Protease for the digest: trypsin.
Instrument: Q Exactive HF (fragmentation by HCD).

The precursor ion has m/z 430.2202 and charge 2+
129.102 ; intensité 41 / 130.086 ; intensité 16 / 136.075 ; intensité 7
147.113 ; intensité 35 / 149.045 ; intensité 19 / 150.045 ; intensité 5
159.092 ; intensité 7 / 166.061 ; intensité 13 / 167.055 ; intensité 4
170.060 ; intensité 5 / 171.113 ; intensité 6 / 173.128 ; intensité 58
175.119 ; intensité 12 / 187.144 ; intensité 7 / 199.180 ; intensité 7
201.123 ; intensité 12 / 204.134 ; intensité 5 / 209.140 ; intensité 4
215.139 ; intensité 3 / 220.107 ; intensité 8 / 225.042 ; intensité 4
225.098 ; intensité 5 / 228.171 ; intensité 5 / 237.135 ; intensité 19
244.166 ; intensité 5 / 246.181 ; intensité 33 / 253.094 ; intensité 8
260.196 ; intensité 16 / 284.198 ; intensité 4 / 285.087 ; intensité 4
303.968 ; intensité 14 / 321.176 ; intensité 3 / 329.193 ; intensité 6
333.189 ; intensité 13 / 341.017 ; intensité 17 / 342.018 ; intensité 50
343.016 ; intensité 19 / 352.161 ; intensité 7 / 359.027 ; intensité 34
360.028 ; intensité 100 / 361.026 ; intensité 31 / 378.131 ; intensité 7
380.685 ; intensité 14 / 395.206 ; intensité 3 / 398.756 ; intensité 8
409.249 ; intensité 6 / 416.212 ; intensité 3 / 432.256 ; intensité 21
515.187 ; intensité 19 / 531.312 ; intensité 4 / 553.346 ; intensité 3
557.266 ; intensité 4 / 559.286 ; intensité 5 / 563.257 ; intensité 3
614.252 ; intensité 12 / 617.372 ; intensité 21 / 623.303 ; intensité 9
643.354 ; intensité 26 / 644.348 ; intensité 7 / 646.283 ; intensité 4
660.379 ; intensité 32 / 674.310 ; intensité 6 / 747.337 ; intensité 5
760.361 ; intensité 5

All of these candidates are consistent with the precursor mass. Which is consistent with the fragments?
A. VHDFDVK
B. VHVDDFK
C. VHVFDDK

Candidate A.

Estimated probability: 0.99
Explained peaks: 129.102: y_1-H2O, 130.086: y_1-NH3, 147.113: y_1, 209.140: a_2, 228.171: y_2-H2O, 237.135: b_2, 246.181: y_2, 352.161: b_3, 380.685: y_6^2+, 614.252: b_5, 623.303: y_5, 760.361: y_6